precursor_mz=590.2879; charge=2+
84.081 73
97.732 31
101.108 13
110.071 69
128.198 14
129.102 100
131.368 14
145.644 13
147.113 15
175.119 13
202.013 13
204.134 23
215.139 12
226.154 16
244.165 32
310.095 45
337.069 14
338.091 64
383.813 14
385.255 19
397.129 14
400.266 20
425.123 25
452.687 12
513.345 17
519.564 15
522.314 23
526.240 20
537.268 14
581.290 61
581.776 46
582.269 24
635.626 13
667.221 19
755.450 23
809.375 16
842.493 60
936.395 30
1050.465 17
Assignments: Imm-K-NH3 (84.081), Imm-K (101.108), Imm-H (110.071), y1-H2O (129.102), y1 (147.113), y2-H2O (226.154), y2 (244.165), a3 (310.095), b3 (338.091), a4 (397.129), y3 (400.266), b4 (425.123), y4 (513.345), p-H2O(2+) (581.290), p-NH3(2+) (581.776), b6 (667.221), y6 (755.450), y7 (842.493), b8 (936.395)
Rank 1: C[Pyro-carbamidomethyl]GHSNQLRPK
How sure: moderate
Neutral mass: 1178.561 Da

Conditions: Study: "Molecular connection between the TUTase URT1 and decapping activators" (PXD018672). Species sampled: Arabidopsis thaliana. Digestion of the proteins employed trypsin.